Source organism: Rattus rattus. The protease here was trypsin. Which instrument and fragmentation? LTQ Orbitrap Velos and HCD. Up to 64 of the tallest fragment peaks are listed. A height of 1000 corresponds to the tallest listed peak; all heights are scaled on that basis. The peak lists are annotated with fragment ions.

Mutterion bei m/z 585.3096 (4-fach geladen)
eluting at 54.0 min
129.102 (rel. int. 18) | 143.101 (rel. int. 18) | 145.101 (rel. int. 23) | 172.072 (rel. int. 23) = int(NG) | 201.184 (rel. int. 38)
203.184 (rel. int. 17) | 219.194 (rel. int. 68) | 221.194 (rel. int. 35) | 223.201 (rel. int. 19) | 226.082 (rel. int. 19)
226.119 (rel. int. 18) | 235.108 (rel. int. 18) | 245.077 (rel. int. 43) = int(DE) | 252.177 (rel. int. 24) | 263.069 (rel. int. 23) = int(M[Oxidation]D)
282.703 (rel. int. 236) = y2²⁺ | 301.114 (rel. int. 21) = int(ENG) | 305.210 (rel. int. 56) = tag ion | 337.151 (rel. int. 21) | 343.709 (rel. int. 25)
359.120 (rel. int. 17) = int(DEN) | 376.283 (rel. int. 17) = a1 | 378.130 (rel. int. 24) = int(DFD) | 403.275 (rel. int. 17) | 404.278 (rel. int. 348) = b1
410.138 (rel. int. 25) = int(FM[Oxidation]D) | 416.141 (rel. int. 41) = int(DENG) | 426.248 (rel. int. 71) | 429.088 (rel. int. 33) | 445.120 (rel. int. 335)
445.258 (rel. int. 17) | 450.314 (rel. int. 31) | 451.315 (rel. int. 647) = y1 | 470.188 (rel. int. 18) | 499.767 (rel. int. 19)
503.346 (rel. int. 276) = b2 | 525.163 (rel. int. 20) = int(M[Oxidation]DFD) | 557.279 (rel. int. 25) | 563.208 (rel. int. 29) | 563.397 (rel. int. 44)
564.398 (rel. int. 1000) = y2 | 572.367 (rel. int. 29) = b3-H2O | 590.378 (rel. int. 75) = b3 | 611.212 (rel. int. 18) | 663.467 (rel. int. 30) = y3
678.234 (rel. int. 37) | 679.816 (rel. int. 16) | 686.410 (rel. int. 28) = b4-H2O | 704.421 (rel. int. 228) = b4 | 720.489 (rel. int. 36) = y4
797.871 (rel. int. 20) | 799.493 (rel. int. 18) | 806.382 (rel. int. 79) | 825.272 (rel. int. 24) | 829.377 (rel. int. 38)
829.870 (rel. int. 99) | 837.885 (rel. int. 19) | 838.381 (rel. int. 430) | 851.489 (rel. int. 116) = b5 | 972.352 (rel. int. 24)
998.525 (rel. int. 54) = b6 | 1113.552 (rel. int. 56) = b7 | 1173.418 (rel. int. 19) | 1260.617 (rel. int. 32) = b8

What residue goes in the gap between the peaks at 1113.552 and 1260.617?
A residue mass of 147.068, that of phenylalanine (F), matches the observed gap of 147.065.

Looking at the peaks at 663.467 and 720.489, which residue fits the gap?
gap=57.022; residue=glycine (G); residue mass=57.021

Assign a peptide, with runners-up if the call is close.
[iTRAQ8plex]-VVSNFM[Oxidation]DFDENGVLK[iTRAQ8plex] (very strong, 99%)

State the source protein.
5'-nucleotidase (Nt5c3a, A6K120, Rattus norvegicus), residues 221 to 235.

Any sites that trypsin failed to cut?
None present.

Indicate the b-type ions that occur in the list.
b1, b2, b3, b4, b5, b6, b7 and b8.